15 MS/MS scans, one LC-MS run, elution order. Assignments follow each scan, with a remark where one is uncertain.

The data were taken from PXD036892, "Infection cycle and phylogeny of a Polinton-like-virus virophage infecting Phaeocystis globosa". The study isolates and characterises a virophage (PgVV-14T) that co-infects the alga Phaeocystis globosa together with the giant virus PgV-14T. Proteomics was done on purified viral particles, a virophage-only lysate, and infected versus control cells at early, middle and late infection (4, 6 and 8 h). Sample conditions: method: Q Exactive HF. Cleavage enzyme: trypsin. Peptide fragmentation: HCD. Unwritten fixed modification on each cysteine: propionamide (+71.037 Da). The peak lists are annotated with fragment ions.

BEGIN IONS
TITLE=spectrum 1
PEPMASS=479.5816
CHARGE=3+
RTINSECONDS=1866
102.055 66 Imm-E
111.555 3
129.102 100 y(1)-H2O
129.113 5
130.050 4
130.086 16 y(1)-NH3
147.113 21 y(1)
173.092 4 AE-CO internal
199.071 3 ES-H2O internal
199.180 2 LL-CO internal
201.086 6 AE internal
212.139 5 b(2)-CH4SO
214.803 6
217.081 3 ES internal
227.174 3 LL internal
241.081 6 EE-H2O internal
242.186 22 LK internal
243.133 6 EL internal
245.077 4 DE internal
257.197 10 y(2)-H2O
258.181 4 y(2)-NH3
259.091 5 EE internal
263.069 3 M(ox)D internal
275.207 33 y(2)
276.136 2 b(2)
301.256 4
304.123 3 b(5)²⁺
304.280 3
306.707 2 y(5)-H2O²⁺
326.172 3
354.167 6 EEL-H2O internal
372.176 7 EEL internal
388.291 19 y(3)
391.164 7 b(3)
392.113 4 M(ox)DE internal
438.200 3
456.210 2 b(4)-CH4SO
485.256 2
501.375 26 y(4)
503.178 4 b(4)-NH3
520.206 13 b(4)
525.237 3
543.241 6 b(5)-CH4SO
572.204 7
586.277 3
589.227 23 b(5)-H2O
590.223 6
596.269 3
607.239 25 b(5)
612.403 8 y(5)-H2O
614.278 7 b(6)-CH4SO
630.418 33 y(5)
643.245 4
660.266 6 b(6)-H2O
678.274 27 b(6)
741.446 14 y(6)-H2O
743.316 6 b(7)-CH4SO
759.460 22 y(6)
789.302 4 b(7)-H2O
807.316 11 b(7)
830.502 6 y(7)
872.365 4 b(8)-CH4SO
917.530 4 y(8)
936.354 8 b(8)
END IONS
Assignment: KM(ox)DESAEELLKK, almost certain, 99%

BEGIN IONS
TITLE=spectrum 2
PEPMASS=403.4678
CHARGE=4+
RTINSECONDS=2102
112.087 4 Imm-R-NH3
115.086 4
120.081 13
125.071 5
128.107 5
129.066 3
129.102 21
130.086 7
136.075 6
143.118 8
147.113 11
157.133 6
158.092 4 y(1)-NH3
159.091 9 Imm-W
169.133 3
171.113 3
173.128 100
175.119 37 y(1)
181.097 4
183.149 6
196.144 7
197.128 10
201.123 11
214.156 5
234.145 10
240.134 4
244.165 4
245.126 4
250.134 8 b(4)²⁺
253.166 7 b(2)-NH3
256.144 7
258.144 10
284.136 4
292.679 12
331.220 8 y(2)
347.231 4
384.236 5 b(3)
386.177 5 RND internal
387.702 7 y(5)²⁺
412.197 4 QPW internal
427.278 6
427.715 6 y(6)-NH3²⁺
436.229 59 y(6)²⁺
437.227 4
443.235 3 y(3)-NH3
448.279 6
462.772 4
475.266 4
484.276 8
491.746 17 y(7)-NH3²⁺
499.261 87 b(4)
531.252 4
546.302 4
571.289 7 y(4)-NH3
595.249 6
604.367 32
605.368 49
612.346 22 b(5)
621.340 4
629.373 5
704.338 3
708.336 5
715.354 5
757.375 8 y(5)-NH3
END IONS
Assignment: IRNDIQPWQERR, almost certain, 99%

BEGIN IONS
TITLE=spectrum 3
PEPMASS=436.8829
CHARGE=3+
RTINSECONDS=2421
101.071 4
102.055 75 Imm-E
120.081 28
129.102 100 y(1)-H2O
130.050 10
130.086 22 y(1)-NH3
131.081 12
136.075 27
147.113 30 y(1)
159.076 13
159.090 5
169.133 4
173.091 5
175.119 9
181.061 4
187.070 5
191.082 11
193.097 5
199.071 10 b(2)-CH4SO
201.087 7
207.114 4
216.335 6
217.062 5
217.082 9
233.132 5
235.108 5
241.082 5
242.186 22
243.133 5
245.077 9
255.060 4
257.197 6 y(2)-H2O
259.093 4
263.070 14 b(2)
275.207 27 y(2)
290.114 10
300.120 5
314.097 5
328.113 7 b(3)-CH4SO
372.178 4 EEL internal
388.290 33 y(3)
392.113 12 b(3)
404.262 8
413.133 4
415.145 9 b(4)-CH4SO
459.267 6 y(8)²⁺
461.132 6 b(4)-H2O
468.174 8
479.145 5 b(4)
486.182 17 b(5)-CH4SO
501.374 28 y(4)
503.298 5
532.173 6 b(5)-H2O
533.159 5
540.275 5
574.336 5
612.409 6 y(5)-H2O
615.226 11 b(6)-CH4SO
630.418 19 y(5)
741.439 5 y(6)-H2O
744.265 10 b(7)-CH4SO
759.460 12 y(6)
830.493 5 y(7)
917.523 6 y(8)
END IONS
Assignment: M(ox)DESAEELLKK, almost certain, 99%

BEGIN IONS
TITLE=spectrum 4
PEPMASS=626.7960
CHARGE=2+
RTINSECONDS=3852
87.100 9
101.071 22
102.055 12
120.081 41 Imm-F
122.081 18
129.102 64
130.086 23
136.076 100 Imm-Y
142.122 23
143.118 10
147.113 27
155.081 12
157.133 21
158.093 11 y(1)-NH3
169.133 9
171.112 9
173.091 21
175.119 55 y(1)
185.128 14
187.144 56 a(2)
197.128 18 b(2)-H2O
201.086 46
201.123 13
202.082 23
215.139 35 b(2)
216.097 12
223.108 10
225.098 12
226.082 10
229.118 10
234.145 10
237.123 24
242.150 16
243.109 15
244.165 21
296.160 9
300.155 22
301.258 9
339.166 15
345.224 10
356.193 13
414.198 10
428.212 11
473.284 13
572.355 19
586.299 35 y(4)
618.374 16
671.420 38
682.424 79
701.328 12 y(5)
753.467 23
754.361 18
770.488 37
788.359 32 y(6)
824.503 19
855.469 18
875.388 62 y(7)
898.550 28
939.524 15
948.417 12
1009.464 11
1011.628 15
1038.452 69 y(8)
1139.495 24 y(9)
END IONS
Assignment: ITYSSDYFTR, almost certain, 99%

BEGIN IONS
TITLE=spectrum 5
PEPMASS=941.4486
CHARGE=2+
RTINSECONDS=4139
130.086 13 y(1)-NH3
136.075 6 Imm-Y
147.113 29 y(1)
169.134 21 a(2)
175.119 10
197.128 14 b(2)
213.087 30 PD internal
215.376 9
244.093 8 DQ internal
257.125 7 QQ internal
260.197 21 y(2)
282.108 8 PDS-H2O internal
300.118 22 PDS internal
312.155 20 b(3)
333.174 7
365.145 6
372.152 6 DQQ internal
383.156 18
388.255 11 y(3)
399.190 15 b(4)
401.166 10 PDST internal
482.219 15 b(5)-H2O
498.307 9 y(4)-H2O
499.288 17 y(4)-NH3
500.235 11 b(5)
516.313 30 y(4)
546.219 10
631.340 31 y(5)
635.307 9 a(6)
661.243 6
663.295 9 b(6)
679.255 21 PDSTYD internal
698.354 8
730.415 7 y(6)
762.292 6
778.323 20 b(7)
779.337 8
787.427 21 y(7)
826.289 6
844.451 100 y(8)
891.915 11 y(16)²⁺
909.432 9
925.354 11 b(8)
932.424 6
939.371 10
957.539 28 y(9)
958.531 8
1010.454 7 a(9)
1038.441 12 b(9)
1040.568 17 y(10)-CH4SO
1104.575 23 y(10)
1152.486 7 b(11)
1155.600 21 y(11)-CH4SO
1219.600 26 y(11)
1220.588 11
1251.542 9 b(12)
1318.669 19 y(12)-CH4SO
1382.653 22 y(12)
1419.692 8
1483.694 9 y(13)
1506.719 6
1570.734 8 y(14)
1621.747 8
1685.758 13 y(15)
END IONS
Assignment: VPDSTYDM(ox)IGGVDQQIK, almost certain, 99%

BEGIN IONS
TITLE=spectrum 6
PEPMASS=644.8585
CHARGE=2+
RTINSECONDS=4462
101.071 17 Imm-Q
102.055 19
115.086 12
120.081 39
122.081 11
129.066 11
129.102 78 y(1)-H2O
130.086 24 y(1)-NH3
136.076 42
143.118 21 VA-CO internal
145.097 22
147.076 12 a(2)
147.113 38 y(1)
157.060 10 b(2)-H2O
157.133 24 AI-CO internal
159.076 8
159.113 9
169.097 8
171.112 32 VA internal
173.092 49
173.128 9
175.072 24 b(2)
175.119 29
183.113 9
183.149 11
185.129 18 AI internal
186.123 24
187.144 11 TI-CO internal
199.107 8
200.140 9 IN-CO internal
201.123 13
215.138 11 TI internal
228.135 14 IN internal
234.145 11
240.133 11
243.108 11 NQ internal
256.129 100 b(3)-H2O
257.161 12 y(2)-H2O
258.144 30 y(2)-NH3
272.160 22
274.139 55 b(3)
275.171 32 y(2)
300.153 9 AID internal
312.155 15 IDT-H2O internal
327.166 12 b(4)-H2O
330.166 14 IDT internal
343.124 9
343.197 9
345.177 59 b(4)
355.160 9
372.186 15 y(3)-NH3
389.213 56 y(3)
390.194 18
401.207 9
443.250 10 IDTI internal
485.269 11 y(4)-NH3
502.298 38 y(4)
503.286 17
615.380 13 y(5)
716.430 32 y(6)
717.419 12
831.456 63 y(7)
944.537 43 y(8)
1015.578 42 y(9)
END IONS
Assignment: SSVAIDTIINQK, almost certain, 99%

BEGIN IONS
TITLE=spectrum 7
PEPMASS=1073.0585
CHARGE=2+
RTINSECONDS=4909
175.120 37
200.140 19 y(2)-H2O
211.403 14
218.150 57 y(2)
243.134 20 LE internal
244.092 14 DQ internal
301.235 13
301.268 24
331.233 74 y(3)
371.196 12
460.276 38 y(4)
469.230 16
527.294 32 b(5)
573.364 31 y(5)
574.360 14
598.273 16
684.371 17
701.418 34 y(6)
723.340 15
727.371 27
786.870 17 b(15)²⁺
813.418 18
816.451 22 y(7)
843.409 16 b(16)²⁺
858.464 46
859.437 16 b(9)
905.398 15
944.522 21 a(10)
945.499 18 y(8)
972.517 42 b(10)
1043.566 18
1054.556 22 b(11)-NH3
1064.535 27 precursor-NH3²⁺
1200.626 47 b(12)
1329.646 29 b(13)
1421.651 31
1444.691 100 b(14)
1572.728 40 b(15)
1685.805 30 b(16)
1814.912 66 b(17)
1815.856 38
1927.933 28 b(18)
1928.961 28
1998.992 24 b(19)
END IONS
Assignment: ARGLETGSSLVEEDQLELAK, almost certain, 99%

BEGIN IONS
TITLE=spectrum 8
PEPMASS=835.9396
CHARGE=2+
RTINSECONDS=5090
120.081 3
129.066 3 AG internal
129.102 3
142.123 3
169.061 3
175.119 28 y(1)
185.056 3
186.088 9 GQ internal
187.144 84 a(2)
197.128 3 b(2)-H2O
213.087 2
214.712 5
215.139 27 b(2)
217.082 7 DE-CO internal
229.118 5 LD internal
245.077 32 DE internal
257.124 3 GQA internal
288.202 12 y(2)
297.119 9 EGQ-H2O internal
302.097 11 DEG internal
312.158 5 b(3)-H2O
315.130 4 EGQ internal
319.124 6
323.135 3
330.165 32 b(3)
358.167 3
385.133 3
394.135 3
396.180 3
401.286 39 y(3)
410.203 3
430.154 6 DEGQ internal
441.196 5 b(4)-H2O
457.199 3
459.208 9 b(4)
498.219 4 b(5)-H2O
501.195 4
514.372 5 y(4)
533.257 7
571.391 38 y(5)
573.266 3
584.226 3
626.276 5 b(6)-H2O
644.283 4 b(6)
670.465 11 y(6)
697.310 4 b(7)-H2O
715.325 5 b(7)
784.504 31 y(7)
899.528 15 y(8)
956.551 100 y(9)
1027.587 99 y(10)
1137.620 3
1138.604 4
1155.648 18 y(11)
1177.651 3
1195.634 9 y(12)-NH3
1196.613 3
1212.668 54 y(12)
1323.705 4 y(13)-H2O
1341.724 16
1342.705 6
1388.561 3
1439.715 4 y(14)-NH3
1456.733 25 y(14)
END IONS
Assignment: TLDEGQAGDNVGILIR, about even, 50%; or TLDEGQAGDNVGILLR, about even, 50%
I/L variants: identical fragment masses.

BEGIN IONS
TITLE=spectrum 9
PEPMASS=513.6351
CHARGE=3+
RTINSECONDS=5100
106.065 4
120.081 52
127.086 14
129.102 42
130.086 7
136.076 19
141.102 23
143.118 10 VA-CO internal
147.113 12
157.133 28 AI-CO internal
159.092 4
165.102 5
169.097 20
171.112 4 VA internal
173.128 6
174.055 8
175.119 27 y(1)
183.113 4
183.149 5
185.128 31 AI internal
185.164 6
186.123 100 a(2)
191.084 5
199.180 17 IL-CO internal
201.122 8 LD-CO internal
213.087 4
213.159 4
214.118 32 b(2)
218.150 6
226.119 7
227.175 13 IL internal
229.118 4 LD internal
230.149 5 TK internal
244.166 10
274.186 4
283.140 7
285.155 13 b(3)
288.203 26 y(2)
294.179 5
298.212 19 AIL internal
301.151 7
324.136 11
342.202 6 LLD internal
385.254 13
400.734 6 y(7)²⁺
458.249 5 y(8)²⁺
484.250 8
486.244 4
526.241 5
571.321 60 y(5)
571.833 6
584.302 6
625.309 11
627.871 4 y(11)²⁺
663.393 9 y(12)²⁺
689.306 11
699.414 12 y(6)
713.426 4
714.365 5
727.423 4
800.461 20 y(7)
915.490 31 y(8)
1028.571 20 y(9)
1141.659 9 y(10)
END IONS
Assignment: NVAILLDTKGPEIR, almost certain, 99%

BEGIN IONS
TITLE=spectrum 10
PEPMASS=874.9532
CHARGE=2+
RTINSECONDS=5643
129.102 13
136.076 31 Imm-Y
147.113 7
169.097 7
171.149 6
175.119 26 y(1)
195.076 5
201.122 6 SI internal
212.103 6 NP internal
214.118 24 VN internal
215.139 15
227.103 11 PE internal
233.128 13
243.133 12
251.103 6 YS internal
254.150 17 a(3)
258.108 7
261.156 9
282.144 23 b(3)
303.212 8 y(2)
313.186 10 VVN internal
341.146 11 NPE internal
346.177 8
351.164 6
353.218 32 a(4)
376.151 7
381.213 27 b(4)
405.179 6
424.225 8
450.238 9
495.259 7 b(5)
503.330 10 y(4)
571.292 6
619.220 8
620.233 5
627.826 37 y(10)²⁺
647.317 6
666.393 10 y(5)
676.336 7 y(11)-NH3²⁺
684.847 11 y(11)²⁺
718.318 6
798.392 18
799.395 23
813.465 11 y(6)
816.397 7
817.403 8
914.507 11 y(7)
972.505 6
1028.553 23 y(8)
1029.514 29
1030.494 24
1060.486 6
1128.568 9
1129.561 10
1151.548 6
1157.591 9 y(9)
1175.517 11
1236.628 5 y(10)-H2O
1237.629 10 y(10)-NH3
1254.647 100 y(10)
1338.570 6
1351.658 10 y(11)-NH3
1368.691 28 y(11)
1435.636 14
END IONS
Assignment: (pyro)-QAVVNPENTFYSIKR, almost certain, 99%

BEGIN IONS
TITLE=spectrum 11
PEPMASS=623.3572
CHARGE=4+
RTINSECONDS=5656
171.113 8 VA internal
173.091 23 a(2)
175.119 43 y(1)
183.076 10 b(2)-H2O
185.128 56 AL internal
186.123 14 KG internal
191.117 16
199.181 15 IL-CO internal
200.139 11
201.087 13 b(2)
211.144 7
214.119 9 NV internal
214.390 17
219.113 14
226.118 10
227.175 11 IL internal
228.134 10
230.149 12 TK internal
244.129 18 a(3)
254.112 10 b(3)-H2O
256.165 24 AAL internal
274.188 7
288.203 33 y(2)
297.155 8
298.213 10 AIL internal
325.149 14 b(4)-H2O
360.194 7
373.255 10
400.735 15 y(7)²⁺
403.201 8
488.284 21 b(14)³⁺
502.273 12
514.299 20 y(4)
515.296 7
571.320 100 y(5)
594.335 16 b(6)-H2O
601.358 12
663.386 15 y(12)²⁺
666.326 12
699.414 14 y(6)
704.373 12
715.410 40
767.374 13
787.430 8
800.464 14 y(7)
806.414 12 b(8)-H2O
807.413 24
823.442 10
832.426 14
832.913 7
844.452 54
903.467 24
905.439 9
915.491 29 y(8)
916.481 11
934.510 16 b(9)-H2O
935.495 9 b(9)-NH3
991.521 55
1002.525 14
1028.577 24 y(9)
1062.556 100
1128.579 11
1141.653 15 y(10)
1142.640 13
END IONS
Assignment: EAAALRPDKNVAILLDTKGPEIR, almost certain, 99%

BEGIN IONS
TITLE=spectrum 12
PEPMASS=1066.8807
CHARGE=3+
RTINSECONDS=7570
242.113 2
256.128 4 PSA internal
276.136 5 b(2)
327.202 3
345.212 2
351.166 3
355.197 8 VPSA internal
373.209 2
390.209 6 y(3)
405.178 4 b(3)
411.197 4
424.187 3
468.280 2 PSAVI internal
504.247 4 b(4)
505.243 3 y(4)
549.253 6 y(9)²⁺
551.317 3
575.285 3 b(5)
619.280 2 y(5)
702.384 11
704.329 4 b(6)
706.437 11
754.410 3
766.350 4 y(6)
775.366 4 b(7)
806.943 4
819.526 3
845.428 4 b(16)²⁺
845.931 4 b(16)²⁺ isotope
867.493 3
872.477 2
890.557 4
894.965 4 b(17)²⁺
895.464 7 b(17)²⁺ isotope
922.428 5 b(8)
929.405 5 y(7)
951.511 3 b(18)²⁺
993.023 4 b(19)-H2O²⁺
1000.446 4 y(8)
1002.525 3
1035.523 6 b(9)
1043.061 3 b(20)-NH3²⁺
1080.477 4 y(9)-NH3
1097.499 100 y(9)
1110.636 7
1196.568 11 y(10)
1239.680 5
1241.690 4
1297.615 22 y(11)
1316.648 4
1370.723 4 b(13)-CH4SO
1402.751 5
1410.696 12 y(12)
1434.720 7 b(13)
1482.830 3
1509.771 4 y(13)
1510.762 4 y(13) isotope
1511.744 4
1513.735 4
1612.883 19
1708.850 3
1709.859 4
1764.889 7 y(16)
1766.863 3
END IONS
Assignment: M(ox)KEVAEAFLGKDVPSAVITVPAYFNDSQR, almost certain, 99%

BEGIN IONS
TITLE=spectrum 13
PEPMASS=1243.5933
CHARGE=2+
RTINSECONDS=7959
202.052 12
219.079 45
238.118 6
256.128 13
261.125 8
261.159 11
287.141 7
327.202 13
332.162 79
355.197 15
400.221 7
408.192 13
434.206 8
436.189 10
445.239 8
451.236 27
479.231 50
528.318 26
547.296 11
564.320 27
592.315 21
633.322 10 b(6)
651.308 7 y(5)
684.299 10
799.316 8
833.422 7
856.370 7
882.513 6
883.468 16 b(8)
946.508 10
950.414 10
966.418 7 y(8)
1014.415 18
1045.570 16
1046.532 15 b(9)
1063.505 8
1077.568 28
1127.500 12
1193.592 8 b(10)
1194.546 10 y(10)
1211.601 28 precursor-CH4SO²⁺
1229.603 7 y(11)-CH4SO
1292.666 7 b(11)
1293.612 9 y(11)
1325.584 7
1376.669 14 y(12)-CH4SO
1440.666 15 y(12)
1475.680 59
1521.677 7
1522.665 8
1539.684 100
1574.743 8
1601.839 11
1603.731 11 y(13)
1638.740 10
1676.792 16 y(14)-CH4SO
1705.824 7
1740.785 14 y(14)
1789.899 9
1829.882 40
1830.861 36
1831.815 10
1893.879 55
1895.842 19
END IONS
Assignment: ALAVDYIHYFVLDEADEM(ox)LSR, highly likely, 90%

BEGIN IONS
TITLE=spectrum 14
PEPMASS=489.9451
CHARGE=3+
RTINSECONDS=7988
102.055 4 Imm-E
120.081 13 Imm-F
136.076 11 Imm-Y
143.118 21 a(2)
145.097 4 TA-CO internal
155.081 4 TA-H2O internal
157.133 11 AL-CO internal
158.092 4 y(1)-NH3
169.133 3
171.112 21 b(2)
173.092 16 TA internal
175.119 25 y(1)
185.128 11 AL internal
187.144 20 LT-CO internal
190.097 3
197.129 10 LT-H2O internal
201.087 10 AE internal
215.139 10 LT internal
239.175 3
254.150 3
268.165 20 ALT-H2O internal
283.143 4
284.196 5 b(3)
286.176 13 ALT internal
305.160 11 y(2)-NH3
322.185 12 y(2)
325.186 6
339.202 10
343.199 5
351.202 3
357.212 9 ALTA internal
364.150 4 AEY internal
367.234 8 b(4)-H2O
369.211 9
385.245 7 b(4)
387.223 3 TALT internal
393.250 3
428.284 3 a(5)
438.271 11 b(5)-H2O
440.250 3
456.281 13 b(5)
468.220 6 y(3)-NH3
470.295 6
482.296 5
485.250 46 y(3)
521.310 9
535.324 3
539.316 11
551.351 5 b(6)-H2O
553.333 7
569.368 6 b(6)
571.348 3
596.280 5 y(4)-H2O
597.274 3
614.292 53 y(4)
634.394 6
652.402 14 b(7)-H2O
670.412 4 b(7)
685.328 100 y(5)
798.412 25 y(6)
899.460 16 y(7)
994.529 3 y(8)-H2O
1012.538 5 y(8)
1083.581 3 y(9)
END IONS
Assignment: VALTALTIAEYFR, almost certain, 99%

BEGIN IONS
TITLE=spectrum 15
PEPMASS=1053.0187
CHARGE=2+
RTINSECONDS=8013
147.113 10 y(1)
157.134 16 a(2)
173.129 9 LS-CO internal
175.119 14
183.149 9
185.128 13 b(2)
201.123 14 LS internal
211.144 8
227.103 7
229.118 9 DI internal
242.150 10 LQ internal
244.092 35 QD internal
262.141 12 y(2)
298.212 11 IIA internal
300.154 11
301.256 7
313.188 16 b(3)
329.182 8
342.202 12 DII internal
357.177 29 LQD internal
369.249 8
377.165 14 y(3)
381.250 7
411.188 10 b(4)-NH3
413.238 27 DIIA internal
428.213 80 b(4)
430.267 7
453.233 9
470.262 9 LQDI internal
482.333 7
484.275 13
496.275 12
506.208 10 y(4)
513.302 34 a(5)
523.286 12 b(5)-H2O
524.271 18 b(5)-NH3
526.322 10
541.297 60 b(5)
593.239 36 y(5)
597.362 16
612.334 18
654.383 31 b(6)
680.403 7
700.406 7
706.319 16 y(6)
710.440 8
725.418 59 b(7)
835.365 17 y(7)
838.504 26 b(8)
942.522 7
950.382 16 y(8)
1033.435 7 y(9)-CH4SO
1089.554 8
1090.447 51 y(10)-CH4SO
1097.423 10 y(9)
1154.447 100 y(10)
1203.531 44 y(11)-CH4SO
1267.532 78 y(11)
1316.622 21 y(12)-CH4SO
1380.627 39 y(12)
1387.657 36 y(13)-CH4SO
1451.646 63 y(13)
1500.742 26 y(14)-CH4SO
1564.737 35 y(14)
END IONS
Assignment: ALQDIIAILGM(ox)DELSEDDK, almost certain, 99%